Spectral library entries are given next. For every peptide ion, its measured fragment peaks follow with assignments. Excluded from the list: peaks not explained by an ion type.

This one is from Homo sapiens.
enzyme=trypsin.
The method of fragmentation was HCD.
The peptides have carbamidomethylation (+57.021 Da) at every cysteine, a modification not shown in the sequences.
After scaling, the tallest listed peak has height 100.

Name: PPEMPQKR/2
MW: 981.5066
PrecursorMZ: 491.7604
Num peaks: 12
175.119 22 y1
195.113 7 b2
199.107 6 int. PE-CO
226.118 4 int. PQ
227.102 22 int. PE
358.142 3 int. PEM
443.231 100 y7++
528.325 31 y4
659.368 34 y5
788.403 24 y6
808.398 7 b7
885.458 71 y7
Reliability: 99%

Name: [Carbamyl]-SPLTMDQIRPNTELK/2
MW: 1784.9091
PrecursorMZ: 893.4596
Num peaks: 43
101.072 8 imm(Q)
129.103 43 y1-H2O
130.087 18 y1-NH3
147.113 36 y1
183.150 11 int. PL-CO
200.103 4 a2
210.088 18 b2-H2O
211.145 7 int. PL
212.103 6 int. PN
215.139 5 int. LT
216.098 5 int. NT
228.098 16 b2
242.150 5 int. QI
242.186 5 y2-H2O
244.093 5 int. DQ
260.197 31 y2
294.182 6 int. PLT-H2O
312.193 13 int. PLT
313.188 6 a3
341.182 8 b3
371.230 4 y3-H2O
389.241 4 y3
424.220 6 b4-H2O
442.231 5 b4
549.819 7 y9++
558.258 11 int. PLTMD
686.320 5 int. PLTMDQ
701.384 17 y6
723.375 16 y12++
819.438 9 y14-H2O++
819.939 10 y14-NH3++
828.444 100 y14++
857.487 18 y7
884.451 6 prec-H2O++
884.952 38 prec-NH3++
970.570 9 y8
1085.542 12 b9
1098.636 10 y9
1213.658 18 y10
1344.696 18 y11
1445.745 23 y12
1526.728 9 b13
1639.811 4 b14
Reliability: 99%

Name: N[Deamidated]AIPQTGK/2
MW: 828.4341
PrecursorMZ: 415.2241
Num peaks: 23
101.071 3 imm(Q)
129.102 2 y1-H2O
130.086 1 y1-NH3
147.113 2 y1
157.134 2 int. AI-CO
159.076 22 a2
185.127 4 int. AI
187.071 24 b2
204.134 2 y2
211.144 1 int. IP
226.118 6 int. PQ
265.650 8 y5++
272.160 4 a3
287.171 1 y3-H2O
300.155 7 b3
305.182 14 y3
322.192 5 y6++
327.166 5 int. PQT
384.187 2 int. PQTG
433.240 3 y4
512.283 5 y5-H2O
530.293 100 y5
643.377 11 y6
Reliability: 99%

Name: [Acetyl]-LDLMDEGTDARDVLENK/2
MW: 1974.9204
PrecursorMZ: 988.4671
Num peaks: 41
102.055 4 imm(E)
128.107 19 a1
129.102 67 y1-H2O
130.086 23 y1-NH3
147.112 34 y1
156.101 28 b1
201.123 29 int. DL-CO
229.118 8 int. DL
243.146 7 y2-H2O
244.129 25 y2-NH3
245.077 5 int. DE
261.155 71 y2
271.128 70 b2
356.216 38 a3
360.157 19 int. DLM
372.186 23 y3-H2O
376.118 5 int. MDE
384.212 100 b3
390.198 15 y3
475.186 8 int. DLMD
503.279 18 y4
515.249 7 b4
602.348 5 y5
664.820 5 y12-H2O++
673.826 15 y12++
853.405 6 y15++
910.913 5 y16++
927.477 6 y8-NH3
944.514 41 y8
979.447 4 prec-H2O++
1059.526 7 y9
1200.576 5 y11-NH3
1217.607 28 y11
1329.612 6 y12-NH3
1346.631 17 y12
1374.575 8 b12
1461.675 27 y13
1586.719 5 b14
1587.720 6 b14 M+1
1715.753 6 b15
1829.789 6 b16
Reliability: 99%

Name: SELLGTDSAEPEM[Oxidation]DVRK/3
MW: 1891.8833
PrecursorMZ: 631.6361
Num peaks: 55
102.055 10 imm(E)
129.102 7 y1-H2O
130.086 2 y1-NH3
131.081 2 int. GT-CO
147.113 6 y1
159.076 7 int. GT
171.113 3 int. LG
189.087 43 a2
199.108 2 int. EP-CO
199.180 31 int. LL-CO
201.087 2 int. AE
203.067 2 int. DS
215.139 2 int. EL-CO
217.082 100 b2
227.103 2 int. EP
227.175 15 int. LL
243.134 2 int. EL
256.092 8 int. GTD-H2O
274.103 2 int. GTD
288.117 2 int. SAE
303.213 5 y2
312.154 3 b3-H2O
330.166 36 b3
387.185 6 int. LGTD
402.284 13 y3
445.725 10 y7++
501.235 3 y8-H2O++
517.309 2 y4
545.760 2 y9++
589.281 9 y10++
638.274 3 y11-NH3++
646.794 7 y11++
647.295 7 y11++ M+1
664.344 3 y5
665.317 2 y12-CH4SO++
693.829 8 y13-CH4SO++
697.314 5 y12++
697.812 8 y12++ M+1
716.827 9 y13-H2O++
717.320 5 y13-NH3++
725.826 46 y13++
750.364 6 y14-CH4SO++
773.364 6 y14-H2O++
782.370 20 y14++
782.872 22 y14++ M+1
826.442 24 y7-CH4SO
838.906 11 y15++
872.432 2 y7-H2O
890.439 51 y7
955.477 6 y8-CH4SO
1019.476 11 y8
1026.518 2 y9-CH4SO
1090.510 5 y9
1177.540 7 y10
1292.572 2 y11
Reliability: 99%